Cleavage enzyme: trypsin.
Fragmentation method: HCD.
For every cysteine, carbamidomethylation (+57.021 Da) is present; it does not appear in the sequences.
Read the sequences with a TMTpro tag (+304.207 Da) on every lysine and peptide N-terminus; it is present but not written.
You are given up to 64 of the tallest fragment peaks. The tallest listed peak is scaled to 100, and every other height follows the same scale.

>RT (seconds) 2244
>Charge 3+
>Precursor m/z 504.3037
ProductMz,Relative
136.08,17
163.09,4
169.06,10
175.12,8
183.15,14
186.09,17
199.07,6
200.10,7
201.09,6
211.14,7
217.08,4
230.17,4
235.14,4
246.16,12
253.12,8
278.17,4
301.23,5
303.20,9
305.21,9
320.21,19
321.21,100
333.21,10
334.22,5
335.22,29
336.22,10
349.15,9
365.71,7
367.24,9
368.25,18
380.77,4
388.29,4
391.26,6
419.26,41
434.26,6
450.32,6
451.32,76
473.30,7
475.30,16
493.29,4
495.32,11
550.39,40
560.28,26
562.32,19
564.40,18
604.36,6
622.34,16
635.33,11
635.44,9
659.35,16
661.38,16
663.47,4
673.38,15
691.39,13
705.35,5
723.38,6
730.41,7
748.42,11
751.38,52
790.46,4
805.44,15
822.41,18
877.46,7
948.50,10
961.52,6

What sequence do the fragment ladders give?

From precursor m/z 504.3037 and charge 3+, the neutral mass comes to 1509.889 Da.

Starting from water plus a proton (19.018), the y series reads from the C-terminus:
y1 451.32: +432.30 = K(+304.21)
y2 550.39: +99.07 = V
y3 663.47: +113.08 = L/I
Beyond the last y ion, up to the whole peptide (MH+): 847.43 = an unassigned stretch

Beginning at a proton (1.007), read the b ions from the N-terminus:
b2 493.29: +492.28 = tentatively G + M, or S + T, after taking off the terminal +304.21, order unknown
b3 622.34: +129.05 = E
b4 751.38: +129.04 = E
b6 961.52: +210.14 = tentatively L/I + P, order unknown
How far from the last b ion to MH+ minus water? 531.37 = tentatively K(+304.21) + V, order unknown

Between the cleavages of b 751.38 and y 663.47, by the precursor mass: 97.05 = P

From these steps alone: [492.28]EEPLVK. L = Leu or Ile.

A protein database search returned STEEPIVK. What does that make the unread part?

492.28: (tmtpro)-ST, 492.287 by calculation
The whole peptide comes to 1509.890 Da, against 1509.889 measured.

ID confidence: 99%
Assignments:
451.32  y1
751.38  b4
550.39  y2
622.34  b3
305.21  tag ion
961.52  b6
663.47  y3
380.77  y4++
493.29  b2